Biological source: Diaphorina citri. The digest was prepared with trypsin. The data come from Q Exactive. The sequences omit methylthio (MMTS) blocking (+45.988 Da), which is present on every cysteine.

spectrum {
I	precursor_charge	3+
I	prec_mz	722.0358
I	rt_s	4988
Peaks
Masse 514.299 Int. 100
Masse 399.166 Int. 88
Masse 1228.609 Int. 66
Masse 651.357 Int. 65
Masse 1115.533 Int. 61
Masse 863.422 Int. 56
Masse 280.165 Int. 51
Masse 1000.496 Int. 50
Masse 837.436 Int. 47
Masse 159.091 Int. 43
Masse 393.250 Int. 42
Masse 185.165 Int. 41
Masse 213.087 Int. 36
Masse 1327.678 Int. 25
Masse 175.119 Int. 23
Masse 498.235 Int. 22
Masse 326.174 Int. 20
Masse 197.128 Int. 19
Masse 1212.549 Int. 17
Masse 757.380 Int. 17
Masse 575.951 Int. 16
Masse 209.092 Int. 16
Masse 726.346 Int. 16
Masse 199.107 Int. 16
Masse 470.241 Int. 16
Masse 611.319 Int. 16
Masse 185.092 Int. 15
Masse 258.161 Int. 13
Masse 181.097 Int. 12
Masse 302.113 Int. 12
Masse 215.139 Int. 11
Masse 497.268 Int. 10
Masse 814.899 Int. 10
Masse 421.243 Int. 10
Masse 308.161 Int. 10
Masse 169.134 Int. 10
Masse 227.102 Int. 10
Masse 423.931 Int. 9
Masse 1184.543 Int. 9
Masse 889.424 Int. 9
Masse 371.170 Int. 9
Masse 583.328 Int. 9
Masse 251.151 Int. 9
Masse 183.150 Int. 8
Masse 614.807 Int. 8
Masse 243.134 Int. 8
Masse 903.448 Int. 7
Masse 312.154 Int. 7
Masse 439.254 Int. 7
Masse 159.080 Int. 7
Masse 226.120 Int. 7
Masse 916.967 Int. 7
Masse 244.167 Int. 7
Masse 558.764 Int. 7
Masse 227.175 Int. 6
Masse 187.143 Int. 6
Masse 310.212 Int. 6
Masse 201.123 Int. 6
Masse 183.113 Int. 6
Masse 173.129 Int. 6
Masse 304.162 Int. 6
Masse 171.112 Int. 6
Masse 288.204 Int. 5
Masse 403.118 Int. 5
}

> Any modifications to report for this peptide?
No.

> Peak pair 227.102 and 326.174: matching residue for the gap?
The gap amounts to 99.072; the matching residue is valine (V) at residue mass 99.068.

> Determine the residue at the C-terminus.
Arginine, i.e. R.

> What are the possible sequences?
EPVIPDWVLDYWHPLER (0.99)

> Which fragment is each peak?
159.091 W immonium | 169.134 PV-CO internal | 175.119 y1 | 185.092 PD-CO internal | 197.128 PV internal | 199.107 a2 | 209.092 b2-H2O | 213.087 PD internal | 215.139 LE-CO internal | 227.102 b2 | 243.134 LE internal | 302.113 DW internal | 304.162 y2 | 308.161 b3-H2O | 310.212 PVI internal | 326.174 b3 | 399.166 PDW internal | 421.243 b4-H2O | 439.254 b4 | 497.268 y4-NH3 | 498.235 PDWV internal | 514.299 y4 | 611.319 PDWVL internal | 614.807 y9(2+) | 651.357 y5 | 726.346 PDWVLD internal | 757.380 y11(2+) | 814.899 y12(2+) | 837.436 y6 | 863.422 y13(2+) | 1000.496 y7 | 1115.533 y8 | 1228.609 y9

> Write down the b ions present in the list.
b2, b3 and b4.